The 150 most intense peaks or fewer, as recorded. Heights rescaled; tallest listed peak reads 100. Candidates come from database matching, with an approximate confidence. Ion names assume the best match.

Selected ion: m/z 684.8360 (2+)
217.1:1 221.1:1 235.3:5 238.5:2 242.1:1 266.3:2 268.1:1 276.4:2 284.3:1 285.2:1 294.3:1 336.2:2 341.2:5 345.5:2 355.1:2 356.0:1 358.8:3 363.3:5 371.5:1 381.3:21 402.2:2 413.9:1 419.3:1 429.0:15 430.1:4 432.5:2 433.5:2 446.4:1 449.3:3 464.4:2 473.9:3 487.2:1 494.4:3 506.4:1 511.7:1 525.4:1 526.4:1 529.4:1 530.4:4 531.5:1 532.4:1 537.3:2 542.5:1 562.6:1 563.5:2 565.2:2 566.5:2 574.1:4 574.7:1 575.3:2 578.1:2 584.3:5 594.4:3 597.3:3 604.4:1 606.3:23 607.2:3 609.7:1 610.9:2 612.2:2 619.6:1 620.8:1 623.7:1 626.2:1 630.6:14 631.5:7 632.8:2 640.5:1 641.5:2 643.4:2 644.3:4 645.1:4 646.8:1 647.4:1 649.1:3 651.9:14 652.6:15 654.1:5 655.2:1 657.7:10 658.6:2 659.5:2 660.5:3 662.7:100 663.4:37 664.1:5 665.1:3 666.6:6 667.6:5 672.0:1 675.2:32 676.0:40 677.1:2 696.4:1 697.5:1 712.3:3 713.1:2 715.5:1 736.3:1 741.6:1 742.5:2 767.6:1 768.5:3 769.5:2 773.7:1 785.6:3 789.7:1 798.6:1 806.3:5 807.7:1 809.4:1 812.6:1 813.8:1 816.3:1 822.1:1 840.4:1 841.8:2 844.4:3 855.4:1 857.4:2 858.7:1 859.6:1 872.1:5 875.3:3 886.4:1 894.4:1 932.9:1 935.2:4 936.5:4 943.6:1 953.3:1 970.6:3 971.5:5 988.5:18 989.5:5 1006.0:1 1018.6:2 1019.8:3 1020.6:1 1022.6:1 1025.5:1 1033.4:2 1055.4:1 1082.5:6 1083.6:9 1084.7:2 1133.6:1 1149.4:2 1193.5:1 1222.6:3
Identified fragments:
| m/z | ion |
|---|---|
| 363.3 | y3-18 |
| 381.3 | y3 |
| 494.4 | y4 |
| 584.3 | b5 |
| 657.7 | y5 |
| 658.6 | y5 iso1 |
| 676.0 | precursor-18(2+) |
| 712.3 | b6 |
| 713.1 | b6 iso1 |
| 768.5 | y6-17 |
| 875.3 | b7 |
| 970.6 | b8-18 |
| 971.5 | b8-17 |
| 988.5 | b8 |
| 989.5 | b8 iso1 |
| 1222.6 | b10 |
First choice: YGDTFQYIPHK
Assignment confidence: 99%
Calculated mass: 1367.6510 Da
Mass error: +4.7 ppm
Bonds covered: 5 of 10
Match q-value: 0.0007
From protein: FAD/NAD(P)-binding domain-containing protein (M408DRAFT_151922, A0A0C3B8Y2)
Residues: 74-84
Organism: Serendipita vermifera
Precursor neutral mass: 1367.657 Da

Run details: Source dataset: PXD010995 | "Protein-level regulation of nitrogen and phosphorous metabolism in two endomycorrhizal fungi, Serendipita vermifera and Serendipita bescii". Sample species: Serendipita vermifera MAFF 305830. Sample conditions: method: 2D LC-MS/MS, LTQ Orbitrap. Proteins were digested with trypsin. Fragment tolerance: 0.5 m/z.